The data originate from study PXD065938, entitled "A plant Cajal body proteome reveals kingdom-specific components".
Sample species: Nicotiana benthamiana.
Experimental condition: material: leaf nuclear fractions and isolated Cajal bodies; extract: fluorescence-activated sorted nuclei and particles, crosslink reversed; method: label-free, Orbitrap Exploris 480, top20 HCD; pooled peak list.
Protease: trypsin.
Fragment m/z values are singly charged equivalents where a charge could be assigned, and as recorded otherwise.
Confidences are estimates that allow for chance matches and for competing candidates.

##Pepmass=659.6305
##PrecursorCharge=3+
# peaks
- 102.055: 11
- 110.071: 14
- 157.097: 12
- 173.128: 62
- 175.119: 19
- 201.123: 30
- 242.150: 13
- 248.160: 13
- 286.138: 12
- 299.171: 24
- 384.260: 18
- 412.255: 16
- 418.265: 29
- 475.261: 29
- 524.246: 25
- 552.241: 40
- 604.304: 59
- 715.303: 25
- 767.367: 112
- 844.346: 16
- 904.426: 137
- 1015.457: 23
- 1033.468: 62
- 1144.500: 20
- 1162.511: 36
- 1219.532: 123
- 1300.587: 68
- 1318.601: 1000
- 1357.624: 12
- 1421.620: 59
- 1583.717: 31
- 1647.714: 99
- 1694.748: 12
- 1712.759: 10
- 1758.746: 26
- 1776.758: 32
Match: TVEPEPEDRAETEM[Oxidation]EAK 60%
Fragment assignments: 102.055 immonium E, 173.128 a2+, 201.123 b2+, 1357.624 y12-CH4SO+, 1421.620 y12+, 1583.717 y14-CH4SO+, 1647.714 y14+, 1712.759 y15-CH4SO+, 1758.746 y15-H2O+, 1776.758 y15+